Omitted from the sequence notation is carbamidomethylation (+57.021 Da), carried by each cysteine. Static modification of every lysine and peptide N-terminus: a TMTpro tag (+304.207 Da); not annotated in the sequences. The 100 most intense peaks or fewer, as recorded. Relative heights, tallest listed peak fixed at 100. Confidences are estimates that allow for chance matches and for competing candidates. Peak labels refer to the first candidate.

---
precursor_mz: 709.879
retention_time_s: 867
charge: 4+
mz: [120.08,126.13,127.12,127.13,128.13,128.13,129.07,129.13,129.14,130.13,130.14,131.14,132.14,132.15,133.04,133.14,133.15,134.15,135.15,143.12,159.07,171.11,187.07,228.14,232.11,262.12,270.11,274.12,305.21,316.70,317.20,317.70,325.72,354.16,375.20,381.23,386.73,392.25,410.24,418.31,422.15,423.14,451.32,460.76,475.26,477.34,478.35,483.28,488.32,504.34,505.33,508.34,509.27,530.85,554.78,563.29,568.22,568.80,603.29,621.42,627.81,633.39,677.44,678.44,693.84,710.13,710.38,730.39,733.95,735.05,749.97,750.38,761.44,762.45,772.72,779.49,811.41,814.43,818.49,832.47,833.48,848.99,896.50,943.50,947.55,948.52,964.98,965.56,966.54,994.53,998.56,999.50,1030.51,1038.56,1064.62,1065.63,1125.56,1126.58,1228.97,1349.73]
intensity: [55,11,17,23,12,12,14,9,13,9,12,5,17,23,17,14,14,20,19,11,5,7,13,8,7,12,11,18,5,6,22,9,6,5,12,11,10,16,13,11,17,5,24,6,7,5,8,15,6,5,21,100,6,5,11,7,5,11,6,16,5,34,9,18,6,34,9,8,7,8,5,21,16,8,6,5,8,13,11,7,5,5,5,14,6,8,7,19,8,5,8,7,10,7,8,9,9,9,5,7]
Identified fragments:
451.32: y1
508.34: y2
621.42: y3
678.44: y4
779.49: y5
483.28: y7++
1064.62: y8
392.25: b1
505.33: b2
633.39: b3
761.44: b4
965.56: b6
1125.56: b7
947.55: y7-H2O
948.52: b6-NH3
477.34: a2
375.20: FNI internal
422.15: CFN internal
120.08: imm(F)
133.04: imm(C(cam))
305.21: cleaved tag
126.13: reporter
127.12: reporter
127.13: reporter
128.13: reporter
128.13: reporter
129.13: reporter
129.14: reporter
130.13: reporter
130.14: reporter
131.14: reporter
132.14: reporter
132.15: reporter
133.14: reporter
133.15: reporter
134.15: reporter
135.15: reporter
762.45: b4 iso1
1065.63: y8 iso1
Candidate: SIQQGFCFNILCVGETGIGK
P(correct): 99%
Other candidates: nothing close
Chemical formula: C113[13C]14H204N28[15N]4O36S2; Calculated mass: 2835.4909 Da; Share of listed intensity explained: 55%; Cleavages seen: 13 of 19; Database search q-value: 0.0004; Source protein: Septin-10 (SEPTIN10, Q9P0V9); Protein positions: 60-79; Protein's organism: Homo sapiens

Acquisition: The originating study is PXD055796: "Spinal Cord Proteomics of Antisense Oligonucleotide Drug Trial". The biological material was derived from Homo sapiens. Experimental condition: run type: fraction series; material: spinal cord tissue; extract: high-pH reversed-phase peptide fraction; fraction: 28. Protease used: trypsin. The instrument in this experiment was Orbitrap Astral; ions were fragmented by HCD.